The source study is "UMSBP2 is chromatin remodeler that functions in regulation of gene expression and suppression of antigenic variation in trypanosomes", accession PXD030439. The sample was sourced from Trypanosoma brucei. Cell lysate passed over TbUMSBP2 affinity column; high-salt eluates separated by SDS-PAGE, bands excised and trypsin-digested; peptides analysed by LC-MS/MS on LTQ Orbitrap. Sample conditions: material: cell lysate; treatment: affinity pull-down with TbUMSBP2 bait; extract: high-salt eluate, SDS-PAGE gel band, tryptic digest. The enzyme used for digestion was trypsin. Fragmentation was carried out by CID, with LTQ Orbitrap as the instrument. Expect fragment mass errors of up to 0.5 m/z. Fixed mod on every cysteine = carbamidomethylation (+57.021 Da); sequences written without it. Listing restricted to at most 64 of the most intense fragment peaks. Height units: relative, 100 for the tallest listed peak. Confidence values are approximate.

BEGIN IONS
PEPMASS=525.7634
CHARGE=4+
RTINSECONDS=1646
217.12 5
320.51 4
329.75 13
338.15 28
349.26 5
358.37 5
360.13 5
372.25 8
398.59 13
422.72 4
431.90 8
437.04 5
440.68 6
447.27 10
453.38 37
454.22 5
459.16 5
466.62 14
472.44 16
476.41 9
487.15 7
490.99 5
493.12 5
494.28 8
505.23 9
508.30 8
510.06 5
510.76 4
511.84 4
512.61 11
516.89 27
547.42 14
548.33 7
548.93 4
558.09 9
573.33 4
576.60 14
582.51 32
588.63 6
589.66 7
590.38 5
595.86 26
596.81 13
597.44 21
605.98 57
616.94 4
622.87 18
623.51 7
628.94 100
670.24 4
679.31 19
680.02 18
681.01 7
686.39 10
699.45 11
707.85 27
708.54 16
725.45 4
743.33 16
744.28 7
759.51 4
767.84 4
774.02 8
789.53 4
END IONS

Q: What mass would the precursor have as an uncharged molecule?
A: First m/z − 1.00728, then × 4: 2099.024 Da.

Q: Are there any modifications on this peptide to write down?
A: None.

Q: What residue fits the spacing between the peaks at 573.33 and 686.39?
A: Taking the difference yields 113.06, in agreement with leucine or isoleucine (L/I), residue mass 113.08.

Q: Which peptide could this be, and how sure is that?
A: {"DTVKEIGFDNTEKGLDYR": "very high"}

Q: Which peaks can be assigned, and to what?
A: 338.15 y2 +YR, 605.98 y10^2+, 679.31 y11^2+ +F, 707.85 y12^2+ +G, 472.44 y12^3+, 595.86 y15^3+ +KEI, 628.94 y16^3+ +V, 217.12 b2 +DT, 573.33 b5 +VKE, 686.39 b6 +I, 743.33 b7 +G, 372.25 b7^2+, 767.84 b14^2+, 453.38 y11^3+ or y3, 744.28 b7 13C

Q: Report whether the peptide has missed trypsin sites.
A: Cleavage was missed after K4 and K13, for a total of 2.